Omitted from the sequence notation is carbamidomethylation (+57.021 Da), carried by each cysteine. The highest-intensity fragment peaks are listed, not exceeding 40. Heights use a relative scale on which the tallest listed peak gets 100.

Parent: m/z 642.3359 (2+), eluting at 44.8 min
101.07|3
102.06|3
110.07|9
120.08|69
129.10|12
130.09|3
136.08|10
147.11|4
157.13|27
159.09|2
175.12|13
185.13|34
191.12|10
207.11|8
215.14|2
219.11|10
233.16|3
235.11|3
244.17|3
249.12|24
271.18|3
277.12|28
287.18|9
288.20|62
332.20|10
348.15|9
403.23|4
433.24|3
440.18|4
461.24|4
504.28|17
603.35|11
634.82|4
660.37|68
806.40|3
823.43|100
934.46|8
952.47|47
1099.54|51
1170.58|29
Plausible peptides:
1. IAFQ(+0.98)YGVTDLR [secure, 99%]
Chemical formula: C59H90N14O18; Theoretical neutral mass: 1282.6558 Da; Precursor error: +1.2 ppm; Explained intensity: 91%; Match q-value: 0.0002; Protein match: Myosin-binding protein C, cardiac-type (MYBPC3, Q14896); Taxon: Homo sapiens
Matched peaks: 823.43 [y7+]; 120.08 [imm(F)]; 660.37 [y6+]; 288.20 [y2+]; 1099.54 [y9+]; 952.47 [y8+]; 185.13 [b2+]; 1170.58 [y10+]; 277.12 [int FQ(+0.98)]; 157.13 [a2+]; 249.12 [int FQ(+0.98)-CO]; 504.28 [y4+]; 175.12 [y1+]; 603.35 [y5+]; 219.11 [int AF]; 332.20 [b3+]; 136.08 [imm(Y)]; 191.12 [int AF-CO]; 348.15 [int AFQ(+0.98)]; 934.46 [y8-H2O+]; 461.24 [b4+]; 403.23 [y3+]; 440.18 [int FQ(+0.98)Y]; 433.24 [a4+]; 271.18 [y2-NH3+]; 806.40 [y7-NH3+]

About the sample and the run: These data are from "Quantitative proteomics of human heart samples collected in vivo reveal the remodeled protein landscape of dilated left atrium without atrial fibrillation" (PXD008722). The sample analysed here came from Homo sapiens. The sample: material: right atrium biopsy; clinical group: mitral valve regurgitation; fraction: 5. Digestion of the proteins employed trypsin. The fragmentation method was HCD, and the measurements were made on Q Exactive.